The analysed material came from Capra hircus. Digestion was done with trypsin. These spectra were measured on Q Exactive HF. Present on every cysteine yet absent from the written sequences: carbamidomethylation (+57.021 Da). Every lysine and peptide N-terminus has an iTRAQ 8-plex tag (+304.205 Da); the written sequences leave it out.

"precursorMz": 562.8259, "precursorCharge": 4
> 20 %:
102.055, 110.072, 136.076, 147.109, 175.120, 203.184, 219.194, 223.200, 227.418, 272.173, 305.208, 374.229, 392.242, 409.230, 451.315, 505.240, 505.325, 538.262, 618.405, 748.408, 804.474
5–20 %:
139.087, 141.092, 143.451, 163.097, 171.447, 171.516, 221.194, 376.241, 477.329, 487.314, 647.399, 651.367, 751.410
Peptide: SILEGYTKPLEHPR
Confidence: 99%
Modified residues: only the fixed ones; Calculated mass: 2247.2837 Da; Precursor error: -4.1 ppm; Cleavages seen: 10 of 13; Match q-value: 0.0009; Measured neutral mass: 2247.274 Da; Residues whose order the peaks leave open: Y6-K8, L10-E11
Ion assignments:
y1 175.12
y2 272.17
y3 409.23
y5 651.37
y6 748.41
y10²⁺ 751.41
b1 392.24
b2 505.33
b3 618.41
b5 804.47
b2-H2O 487.31
a2 477.33
imm E 102.06
imm H 110.07
imm Y 136.08